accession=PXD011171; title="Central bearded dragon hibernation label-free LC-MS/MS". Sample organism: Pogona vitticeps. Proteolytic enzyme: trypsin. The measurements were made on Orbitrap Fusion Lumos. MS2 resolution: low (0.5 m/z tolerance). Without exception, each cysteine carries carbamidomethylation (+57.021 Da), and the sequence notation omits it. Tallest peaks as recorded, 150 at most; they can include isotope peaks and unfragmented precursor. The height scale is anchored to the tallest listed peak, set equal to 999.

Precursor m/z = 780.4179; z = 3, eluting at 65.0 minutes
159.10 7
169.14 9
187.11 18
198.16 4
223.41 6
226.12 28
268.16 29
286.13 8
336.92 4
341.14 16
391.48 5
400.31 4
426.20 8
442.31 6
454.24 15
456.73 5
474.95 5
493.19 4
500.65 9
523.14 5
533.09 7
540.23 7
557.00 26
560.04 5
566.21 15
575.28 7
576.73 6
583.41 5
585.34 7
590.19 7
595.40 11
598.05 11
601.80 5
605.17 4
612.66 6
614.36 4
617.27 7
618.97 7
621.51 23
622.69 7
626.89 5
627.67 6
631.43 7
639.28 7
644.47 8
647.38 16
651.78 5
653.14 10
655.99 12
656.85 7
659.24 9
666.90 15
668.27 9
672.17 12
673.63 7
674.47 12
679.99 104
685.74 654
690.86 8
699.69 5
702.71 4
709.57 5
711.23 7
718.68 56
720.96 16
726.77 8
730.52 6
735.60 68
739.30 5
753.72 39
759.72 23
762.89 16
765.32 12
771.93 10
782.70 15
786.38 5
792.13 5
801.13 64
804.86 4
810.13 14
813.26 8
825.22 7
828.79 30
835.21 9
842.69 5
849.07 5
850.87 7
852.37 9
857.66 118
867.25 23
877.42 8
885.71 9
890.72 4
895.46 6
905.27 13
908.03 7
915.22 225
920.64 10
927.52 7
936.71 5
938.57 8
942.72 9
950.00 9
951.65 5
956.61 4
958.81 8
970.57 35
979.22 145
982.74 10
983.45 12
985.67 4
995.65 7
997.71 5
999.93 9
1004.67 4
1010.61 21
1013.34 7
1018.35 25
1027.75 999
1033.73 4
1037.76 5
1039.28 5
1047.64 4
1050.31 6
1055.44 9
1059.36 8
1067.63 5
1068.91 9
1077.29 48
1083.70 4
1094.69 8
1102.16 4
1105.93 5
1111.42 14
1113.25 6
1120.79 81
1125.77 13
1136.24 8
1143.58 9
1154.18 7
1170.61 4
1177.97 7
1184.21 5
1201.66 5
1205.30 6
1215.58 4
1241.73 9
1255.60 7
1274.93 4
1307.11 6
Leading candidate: VSVPQDLMVEELSLPINRGSR (near certain, 99%)
Modifications: none; Theoretical neutral mass: 2338.2315 Da; Precursor mass error: +0.2 ppm; Share of listed intensity explained: 67%; Measured neutral mass: 2338.232 Da; Order not fixed by the main ion series: V9-E10, L12-R21
Peaks accounted for: y10²⁺ = 557.00, y11²⁺ = 621.51, y13²⁺ = 735.60, y14²⁺ = 801.13, y15²⁺ = 857.66, y16²⁺ = 915.22, y17²⁺ = 979.22, y18²⁺ = 1027.75, y19²⁺ = 1077.29, y19³⁺ = 718.68, y20²⁺ = 1120.79, b3-H2O = 268.16, b16-H2O²⁺ = 867.25, y12²⁺ or y18³⁺ = 685.74